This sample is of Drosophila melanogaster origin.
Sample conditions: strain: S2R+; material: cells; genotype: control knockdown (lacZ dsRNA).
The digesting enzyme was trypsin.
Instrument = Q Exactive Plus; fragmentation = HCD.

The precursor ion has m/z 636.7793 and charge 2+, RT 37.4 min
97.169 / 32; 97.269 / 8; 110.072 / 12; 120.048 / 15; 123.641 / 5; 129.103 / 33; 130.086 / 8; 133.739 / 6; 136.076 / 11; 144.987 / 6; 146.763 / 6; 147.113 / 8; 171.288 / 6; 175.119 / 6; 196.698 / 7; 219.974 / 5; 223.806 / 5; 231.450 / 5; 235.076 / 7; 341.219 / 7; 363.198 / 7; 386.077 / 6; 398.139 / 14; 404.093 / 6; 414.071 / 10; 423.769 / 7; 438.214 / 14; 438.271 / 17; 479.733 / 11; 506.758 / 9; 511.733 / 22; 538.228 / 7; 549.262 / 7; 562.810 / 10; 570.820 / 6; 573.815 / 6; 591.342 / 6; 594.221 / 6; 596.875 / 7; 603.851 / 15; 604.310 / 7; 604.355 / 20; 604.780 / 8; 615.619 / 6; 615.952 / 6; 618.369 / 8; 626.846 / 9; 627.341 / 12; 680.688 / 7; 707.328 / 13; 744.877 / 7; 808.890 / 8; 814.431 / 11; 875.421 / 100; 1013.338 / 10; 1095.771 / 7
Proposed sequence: YSM[Oxidation]PAASADSTR (0.99)
Chemical formula: C51H81N15O21S
Mass error: -0.9 ppm
Backbone bonds with an ion: 6 of 11
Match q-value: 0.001
Protein: Nuclear pore complex protein Nup133 (Nup133, Q9VCW3)
Observed mass: 1271.544 Da
Residues whose order the peaks leave open: Y1-S2, P4-A5, A6-S7, A8-D9, S10-T11
Peak labels: y1 (175.119); y3 (363.198); y5 (549.262); y7 (707.328); y9 (875.421); y9 2+ (438.214); y10 2+ (511.733); b3 (398.139); y10-CH4SO 2+ (479.733); precursor-CH4SO 2+ (604.780); immonium Y (136.076)